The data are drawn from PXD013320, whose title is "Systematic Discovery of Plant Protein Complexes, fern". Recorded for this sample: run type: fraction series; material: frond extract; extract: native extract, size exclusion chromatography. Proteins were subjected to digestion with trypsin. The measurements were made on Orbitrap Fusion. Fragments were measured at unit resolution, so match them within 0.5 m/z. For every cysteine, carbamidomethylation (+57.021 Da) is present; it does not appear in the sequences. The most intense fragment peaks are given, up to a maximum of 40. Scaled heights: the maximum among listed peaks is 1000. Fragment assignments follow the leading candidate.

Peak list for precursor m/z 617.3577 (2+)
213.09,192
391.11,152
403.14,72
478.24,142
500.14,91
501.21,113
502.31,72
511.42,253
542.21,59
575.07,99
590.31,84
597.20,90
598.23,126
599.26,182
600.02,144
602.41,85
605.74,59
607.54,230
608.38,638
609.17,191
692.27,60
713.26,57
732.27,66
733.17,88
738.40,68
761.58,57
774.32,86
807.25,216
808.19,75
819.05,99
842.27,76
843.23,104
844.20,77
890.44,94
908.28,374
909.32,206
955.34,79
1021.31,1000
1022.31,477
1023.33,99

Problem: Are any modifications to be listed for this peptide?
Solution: Nope.

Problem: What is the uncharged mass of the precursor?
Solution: 1232.701 Da, the result of (m/z minus 1.00728) times 2.

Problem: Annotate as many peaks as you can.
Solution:
391.11  y3 +FPK
478.24  y4 +S
692.27  y6 +TL
807.25  y7 +D
908.28  y8 +T
1021.31  y9 +I
511.42  y9(2+)
213.09  b2 +IV
542.21  b5 +ITD
843.23  b8 +TLS
738.40  b7-18
608.38  parent-18(2+)
808.19  y7 M+1
909.32  y8 M+1
1022.31  y9 M+1

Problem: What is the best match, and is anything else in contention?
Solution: IVITDTLSFPK
Assignment confidence: secure, 99%

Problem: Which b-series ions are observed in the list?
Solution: b2, b5 and b8.

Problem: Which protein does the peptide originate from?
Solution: 4-coumarate--CoA ligase (KP509_33G041000, A0A8T2QPB9), residues 139 to 149.

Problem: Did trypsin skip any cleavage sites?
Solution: None were missed.

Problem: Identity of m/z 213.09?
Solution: The identity of the m/z 213.09 peak is b2: the first 2 residues (IV), charge 1+.